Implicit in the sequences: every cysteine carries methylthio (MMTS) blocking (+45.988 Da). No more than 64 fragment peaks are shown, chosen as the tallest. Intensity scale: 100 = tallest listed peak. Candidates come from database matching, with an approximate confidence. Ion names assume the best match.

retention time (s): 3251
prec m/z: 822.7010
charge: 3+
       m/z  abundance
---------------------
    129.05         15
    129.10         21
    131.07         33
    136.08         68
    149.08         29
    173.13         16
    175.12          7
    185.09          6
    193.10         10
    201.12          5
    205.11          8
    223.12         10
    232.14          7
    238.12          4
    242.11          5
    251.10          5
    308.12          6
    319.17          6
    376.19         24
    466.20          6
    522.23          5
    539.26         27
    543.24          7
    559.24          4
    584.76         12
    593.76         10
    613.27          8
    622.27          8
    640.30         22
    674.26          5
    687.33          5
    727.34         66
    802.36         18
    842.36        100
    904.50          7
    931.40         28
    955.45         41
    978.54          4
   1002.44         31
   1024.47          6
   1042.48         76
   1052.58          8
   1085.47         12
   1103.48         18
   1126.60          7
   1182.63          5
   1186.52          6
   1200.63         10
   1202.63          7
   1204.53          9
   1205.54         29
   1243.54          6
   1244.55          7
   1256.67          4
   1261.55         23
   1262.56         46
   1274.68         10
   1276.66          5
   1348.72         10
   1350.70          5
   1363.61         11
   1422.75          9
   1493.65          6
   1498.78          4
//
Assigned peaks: {"175.12": "y1", "232.14": "y2", "319.17": "y3", "376.19": "y4", "539.26": "y5", "640.30": "y6", "727.34": "y7", "842.36": "y8", "955.45": "y9", "1042.48": "y10", "1205.54": "y11", "1262.56": "y12", "1363.61": "y13", "687.33": "b7", "802.36": "b8", "931.40": "b9", "466.20": "b9²⁺", "1002.44": "b10", "1103.48": "b11", "1204.53": "b12", "1261.55": "b13", "522.23": "y5-NH3", "1024.47": "y10-H2O", "543.24": "b11-H2O²⁺", "1186.52": "b12-H2O", "593.76": "b12-H2O²⁺", "1243.54": "b13-H2O", "622.27": "b13-H2O²⁺", "173.13": "int SI-CO", "201.12": "int SI", "251.10": "int YS", "308.12": "int GYS", "559.24": "int PASSTD", "136.08": "immonium Y", "1244.55": "b13-H2O+i"}
Putative peptide: KPASSTDDEATTGYSIDSTYGSGR (confidence 0.99)
PTMs: none; Formula: C101H156N28O44; Theoretical neutral mass: 2465.0830 Da; Explained intensity: 73%; Bond coverage: 17 of 23; From protein: Uncharacterized protein (AXG93_1998s1250, A0A176VPV7); Protein positions: 161-184; Species: Marchantia polymorpha; Stretches of unproven order: K1-D7

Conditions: Taxonomy: Marchantia polymorpha. Digestion was done with trypsin. Spectra from Orbitrap Exploris 480, fragmentation method HCD.